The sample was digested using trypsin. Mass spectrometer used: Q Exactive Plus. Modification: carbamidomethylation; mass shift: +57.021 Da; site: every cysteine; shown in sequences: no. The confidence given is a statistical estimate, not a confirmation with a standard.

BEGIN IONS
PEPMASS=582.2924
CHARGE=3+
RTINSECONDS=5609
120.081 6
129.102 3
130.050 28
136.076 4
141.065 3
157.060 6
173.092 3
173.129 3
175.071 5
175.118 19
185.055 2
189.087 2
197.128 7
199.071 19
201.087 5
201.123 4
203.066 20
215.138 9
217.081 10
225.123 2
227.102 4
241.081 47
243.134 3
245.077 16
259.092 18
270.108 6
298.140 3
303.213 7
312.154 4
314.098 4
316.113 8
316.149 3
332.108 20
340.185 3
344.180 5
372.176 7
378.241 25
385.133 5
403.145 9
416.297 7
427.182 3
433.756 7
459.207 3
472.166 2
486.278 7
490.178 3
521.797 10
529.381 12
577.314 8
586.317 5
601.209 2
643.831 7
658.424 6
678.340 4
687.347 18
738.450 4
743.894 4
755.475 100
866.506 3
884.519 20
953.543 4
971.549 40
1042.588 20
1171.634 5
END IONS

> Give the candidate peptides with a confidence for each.
[Acetyl]-SELSDEASEPELLKR
Probability correct: 99%
Other contenders: none close

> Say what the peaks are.
- 175.118: y1
- 303.213: y2
- 416.297: y3
- 529.381: y4
- 658.424: y5
- 755.475: y6
- 378.241: y6²⁺
- 884.519: y7
- 971.549: y8
- 486.278: y8²⁺
- 1042.588: y9
- 521.797: y9²⁺
- 1171.634: y10
- 586.317: y10²⁺
- 643.831: y11²⁺
- 687.347: y12²⁺
- 743.894: y13²⁺
- 130.050: b1
- 259.092: b2
- 372.176: b3
- 459.207: b4
- 738.450: y6-NH3
- 866.506: y7-H2O
- 433.756: y7-H2O²⁺
- 953.543: y8-H2O
- 577.314: y10-H2O²⁺
- 678.340: y12-H2O²⁺
- 241.081: b2-H2O
- 344.180: a3
- 173.092: int. EA-CO
- 173.129: int. LS-CO
- 175.071: int. SD-CO
- 185.055: int. SD-H2O
- 189.087: int. SE-CO
- 199.071: int. SE-H2O
- 201.087: int. EA
- 201.123: int. LS
- 203.066: int. SD
- 215.138: int. EL-CO
- 217.081: int. SE
- 225.123: int. EL-H2O
- 227.102: int. EP
- 243.134: int. EL
- 245.077: int. DE
- 298.140: int. LSD-H2O
- 314.098: int. SDE-H2O
- 316.113: int. DEA
- 316.149: int. LSD
- 332.108: int. SDE
- 340.185: int. PEL
- 403.145: int. SDEA

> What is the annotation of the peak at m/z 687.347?
m/z 687.347 is due to y12²⁺, that is, the last 12 residues (SDEASEPELLKR), charge 2+.

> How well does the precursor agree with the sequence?
Theoretical m/z = 582.2915, thus error = +1.5 ppm.

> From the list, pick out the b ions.
b1, b2, b3 and b4.